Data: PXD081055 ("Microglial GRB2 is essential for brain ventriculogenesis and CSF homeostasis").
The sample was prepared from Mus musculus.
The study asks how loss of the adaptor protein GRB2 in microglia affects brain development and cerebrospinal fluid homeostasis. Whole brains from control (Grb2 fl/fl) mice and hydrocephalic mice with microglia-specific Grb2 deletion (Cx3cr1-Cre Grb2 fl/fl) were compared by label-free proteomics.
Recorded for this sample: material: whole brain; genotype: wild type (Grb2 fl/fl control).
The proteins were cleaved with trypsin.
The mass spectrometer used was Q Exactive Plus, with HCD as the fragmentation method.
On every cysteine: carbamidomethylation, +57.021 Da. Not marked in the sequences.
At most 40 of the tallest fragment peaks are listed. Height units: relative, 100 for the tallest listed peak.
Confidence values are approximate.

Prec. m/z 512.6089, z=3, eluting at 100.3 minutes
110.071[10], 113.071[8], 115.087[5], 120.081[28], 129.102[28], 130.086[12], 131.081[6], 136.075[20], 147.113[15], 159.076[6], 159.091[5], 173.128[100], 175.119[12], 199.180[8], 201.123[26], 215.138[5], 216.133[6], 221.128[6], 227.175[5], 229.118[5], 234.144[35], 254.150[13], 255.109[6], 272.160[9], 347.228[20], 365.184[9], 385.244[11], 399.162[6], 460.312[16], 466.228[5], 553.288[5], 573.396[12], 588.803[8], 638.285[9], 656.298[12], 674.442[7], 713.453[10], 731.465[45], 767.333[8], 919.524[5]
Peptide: SLGGGTGSGMGTLLISK
Probability correct: 99%
Other possibilities: none found
Mods: none | Intensity explained: 73% | Backbone bonds with an ion: 9 of 16 | Precursor neutral mass: 1534.805 Da | Stretches of unproven order: S1-L2, G3-S8, G9-M10
Peak annotations: a(2) = 173.128; y(7) = 731.465; y(2) = 234.144; y(1)-H2O = 129.102; b(2) = 201.123; y(3) = 347.228; y(4) = 460.312; y(1) = 147.113; internal GTL-H2O = 254.150; b(9)-H2O = 656.298; y(5) = 573.396; y(1)-NH3 = 130.086; internal GTLL = 385.244; y(7)-H2O = 713.453; internal GTL = 272.160; internal LL-CO = 199.180; y(6) = 674.442; internal GT = 159.076; internal GT-CO = 131.081; y(2)-H2O = 216.133; internal TL = 215.138; internal LL = 227.175; y(9) = 919.524